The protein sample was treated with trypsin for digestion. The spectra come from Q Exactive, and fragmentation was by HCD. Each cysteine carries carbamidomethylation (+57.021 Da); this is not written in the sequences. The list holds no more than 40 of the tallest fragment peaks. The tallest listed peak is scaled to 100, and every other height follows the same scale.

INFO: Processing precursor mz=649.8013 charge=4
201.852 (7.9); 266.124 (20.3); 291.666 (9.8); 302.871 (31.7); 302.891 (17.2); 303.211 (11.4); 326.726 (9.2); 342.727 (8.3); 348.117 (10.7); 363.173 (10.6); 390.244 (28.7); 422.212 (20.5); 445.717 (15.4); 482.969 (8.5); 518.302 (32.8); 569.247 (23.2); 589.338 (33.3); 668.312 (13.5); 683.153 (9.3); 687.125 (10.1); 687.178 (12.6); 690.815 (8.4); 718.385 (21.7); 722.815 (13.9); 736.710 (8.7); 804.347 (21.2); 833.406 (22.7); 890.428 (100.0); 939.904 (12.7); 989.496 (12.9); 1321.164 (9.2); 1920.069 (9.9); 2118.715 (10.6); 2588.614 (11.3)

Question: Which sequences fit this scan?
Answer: HQGVM[+15.9949]VGMGQKDCYVGDEAQSKR - probable, 90%

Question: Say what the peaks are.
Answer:
- 266.12: b2
- 303.21: y2
- 363.17: b7++
- 390.24: y3
- 422.21: b4
- 445.72: y8++
- 518.30: y4
- 569.25: b5
- 589.34: y5
- 668.31: b6
- 718.39: y6
- 833.41: y7
- 890.43: y8
- 939.90: b17++
- 989.50: y9

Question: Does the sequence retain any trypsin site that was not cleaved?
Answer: n = 2; after K11 and K22.

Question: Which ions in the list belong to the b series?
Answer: b2, b4, b5, b6, b7 and b17.